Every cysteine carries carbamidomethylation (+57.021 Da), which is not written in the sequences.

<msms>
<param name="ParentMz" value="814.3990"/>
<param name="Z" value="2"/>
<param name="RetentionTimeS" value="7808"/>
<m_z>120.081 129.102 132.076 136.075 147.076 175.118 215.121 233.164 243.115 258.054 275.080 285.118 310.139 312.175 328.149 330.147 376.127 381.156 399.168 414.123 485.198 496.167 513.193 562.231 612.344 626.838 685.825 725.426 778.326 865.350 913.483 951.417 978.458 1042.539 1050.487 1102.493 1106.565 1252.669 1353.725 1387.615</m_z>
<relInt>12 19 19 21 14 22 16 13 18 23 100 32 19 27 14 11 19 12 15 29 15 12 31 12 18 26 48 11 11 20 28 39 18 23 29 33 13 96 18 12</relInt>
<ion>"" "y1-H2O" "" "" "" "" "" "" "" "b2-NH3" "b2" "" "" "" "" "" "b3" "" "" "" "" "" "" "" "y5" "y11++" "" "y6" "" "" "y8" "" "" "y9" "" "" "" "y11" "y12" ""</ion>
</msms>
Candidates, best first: {"NCTPIEGMLSHQLK": "90%"}
Modifications: only the fixed ones
Chemical formula: C68H114N20O22S2
Precursor error: -1.4 ppm
Protein: Proliferation-associated protein 2G4 (PA2G4, Q9UQ80)
Organism: Homo sapiens
Stretches of unproven order: N1-C2, P4-I5, G7-M8, S10-K14

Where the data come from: Taxon: Homo sapiens. The data were collected using HCD fragmentation.